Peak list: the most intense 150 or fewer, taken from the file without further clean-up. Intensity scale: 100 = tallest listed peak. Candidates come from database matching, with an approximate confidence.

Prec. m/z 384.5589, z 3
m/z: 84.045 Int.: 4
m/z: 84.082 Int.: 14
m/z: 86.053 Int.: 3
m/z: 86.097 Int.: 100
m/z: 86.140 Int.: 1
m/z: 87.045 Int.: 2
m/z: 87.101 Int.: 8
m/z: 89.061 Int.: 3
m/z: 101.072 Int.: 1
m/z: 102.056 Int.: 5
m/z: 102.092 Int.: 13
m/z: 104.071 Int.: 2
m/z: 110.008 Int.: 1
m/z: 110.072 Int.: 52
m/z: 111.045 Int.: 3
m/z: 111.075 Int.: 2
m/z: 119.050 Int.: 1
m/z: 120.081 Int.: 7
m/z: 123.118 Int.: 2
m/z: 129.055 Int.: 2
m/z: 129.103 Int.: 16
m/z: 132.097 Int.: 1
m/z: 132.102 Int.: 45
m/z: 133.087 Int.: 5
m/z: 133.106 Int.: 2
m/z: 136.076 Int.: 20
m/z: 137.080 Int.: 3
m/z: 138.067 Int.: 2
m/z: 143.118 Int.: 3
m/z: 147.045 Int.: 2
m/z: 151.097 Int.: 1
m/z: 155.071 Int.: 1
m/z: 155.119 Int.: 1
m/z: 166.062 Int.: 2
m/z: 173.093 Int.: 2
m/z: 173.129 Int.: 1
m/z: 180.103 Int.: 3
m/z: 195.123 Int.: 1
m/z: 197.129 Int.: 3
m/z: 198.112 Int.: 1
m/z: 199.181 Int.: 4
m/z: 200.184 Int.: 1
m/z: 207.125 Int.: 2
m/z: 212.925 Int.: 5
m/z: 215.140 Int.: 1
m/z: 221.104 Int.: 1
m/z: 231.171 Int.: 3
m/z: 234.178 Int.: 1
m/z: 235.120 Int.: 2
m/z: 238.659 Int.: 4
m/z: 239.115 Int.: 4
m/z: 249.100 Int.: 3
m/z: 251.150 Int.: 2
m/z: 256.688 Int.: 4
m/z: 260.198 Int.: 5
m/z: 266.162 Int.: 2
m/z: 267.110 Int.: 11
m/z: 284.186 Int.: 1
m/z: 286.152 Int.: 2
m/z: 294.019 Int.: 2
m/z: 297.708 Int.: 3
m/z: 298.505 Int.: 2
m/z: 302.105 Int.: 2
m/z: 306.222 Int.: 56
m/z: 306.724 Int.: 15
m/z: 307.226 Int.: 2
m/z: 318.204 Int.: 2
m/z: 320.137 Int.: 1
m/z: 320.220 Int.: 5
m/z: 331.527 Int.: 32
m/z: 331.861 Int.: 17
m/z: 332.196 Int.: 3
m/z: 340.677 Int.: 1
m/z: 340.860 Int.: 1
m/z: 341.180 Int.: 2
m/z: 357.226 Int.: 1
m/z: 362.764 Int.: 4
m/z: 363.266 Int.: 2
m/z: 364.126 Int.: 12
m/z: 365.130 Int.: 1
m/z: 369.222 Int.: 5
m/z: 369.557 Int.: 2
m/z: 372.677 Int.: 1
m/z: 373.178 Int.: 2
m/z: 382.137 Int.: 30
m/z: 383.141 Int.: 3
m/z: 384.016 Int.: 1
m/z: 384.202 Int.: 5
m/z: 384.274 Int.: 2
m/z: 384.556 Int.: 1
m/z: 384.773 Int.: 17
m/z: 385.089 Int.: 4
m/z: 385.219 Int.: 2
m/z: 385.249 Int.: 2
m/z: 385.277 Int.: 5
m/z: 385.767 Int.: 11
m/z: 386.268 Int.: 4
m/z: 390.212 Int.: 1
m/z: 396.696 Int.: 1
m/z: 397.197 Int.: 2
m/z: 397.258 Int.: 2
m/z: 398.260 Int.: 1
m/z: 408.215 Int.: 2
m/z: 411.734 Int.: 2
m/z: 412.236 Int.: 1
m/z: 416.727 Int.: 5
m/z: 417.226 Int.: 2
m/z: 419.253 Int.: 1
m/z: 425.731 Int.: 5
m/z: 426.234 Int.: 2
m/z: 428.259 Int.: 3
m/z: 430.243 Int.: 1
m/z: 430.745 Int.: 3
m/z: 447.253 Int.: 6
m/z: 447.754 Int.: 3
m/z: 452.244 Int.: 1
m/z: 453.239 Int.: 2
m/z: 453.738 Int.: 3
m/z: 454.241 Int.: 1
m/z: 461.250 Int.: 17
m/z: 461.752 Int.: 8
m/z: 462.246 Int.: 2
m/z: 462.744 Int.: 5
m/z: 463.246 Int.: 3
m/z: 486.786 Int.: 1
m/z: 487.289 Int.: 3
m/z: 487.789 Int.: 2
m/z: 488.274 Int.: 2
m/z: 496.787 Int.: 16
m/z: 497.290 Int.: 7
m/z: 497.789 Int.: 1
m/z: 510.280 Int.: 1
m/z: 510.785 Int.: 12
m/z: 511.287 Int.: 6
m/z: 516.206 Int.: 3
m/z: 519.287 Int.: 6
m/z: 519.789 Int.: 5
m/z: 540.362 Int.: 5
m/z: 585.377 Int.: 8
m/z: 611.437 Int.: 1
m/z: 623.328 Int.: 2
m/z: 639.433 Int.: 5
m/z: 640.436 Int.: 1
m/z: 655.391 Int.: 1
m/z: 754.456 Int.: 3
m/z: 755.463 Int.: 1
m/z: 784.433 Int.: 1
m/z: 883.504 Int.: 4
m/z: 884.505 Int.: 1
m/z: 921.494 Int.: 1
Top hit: HEDLRKAAVL
Probability: 0.99
Molecular formula: C50H86N16O15 | Error: +7.8 ppm | Matched intensity: 43% | Protein: ADP-ribosylation factor-like protein 5B (ARL5B, Q96KC2) | Location: 112-121 | Species: Homo sapiens | Neutral mass: 1150.655 Da | Order taken from the database: H1-E2, L4-K6
Explained peaks: 132.102 is y1; 231.171 is y2; 267.110 is b2; 382.137 is b3; 390.212 is b6++; 425.731 is b7++; 921.494 is b8; 461.250 is b8++; 510.785 is b9++; 249.100 is b2-H2O; 364.126 is b3-H2O; 416.727 is b7-H2O++; 452.244 is b8-H2O++; 239.115 is a2; 384.556 is precursor+++; 385.219 is DLR internal; 84.045 is immonium E-H2O; 84.082 is immonium K-NH3; 86.097 is immonium L/I; 102.056 is immonium E; 110.072 is immonium H; 87.101 is immonium L/I iso1; 111.075 is immonium H iso1; 133.106 is y1 iso1; 365.130 is b3-H2O iso1; 383.141 is b3 iso1; 417.226 is b7-H2O++ iso1; 426.234 is b7++ iso1; 461.752 is b8++ iso1; 511.287 is b9++ iso1

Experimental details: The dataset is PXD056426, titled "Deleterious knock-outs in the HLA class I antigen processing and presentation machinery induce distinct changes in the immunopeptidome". Biological source: Homo sapiens. Conditions of this sample: strain: HAP1; material: cultured cells; extract: HLA class I immunopeptides (W6/32 immunoprecipitation). The experiment did not involve protease digestion of the sample. MS2 spectra: HCD, acquired on Q Exactive HF.